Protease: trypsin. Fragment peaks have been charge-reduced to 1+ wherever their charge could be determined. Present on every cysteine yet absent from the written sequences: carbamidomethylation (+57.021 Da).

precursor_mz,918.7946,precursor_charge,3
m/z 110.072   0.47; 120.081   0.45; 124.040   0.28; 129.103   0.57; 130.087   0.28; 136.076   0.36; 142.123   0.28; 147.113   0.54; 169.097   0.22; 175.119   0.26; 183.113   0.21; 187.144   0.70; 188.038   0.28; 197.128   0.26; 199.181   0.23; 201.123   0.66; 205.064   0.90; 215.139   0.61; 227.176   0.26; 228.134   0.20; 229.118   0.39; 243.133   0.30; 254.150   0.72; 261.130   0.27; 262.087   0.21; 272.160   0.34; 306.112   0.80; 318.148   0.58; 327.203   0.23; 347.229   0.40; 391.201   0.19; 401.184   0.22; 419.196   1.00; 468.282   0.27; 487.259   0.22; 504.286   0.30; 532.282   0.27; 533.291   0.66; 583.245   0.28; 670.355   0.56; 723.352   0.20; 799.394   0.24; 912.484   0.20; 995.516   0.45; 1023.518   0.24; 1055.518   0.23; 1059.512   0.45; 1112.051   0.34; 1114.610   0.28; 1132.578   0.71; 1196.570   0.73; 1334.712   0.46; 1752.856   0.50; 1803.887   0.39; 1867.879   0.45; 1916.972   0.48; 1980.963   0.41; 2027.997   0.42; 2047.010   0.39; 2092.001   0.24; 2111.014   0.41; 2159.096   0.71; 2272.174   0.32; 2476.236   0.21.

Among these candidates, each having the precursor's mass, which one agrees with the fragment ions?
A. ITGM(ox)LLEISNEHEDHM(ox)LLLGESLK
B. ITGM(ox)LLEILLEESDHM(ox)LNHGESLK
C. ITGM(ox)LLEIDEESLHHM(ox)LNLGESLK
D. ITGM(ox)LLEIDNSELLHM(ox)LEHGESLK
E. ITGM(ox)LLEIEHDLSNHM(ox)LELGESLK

Answer: D

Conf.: confident, 99%
Fragment matches: 147.113 y1 | 347.229 y3 | 533.291 y5 | 670.355 y6 | 799.394 y7 | 912.484 y8 | 1059.512 y9 | 1196.570 y10 | 1752.856 y15 | 1867.879 y16 | 1980.963 y17 | 1055.518 y18++ | 1112.051 y19++ | 215.139 b2 | 272.160 b3 | 419.196 b4 | 532.282 b5 | 129.103 y1-H2O | 130.087 y1-NH3 | 391.201 y7-H2O++ | 995.516 y9-CH4SO | 1132.578 y10-CH4SO | 1803.887 y16-CH4SO | 1916.972 y17-CH4SO | 2092.001 y18-H2O | 2159.096 y19-CH4SO | 2272.174 y20-CH4SO | 2476.236 y22-CH4SO | 197.128 b2-H2O | 254.150 b3-H2O | 401.184 b4-H2O | 468.282 b5-CH4SO | 187.144 a2 | 504.286 a5 | 183.113 int(SL-H2O) | 199.181 int(LL-CO) | 201.123 int(SL) | 205.064 int(GM(ox)) | 227.176 int(LL) | 229.118 int(ID) | 243.133 int(LE) | 306.112 int(TGM(ox)) | 318.148 int(GM(ox)L) | 110.072 Imm-H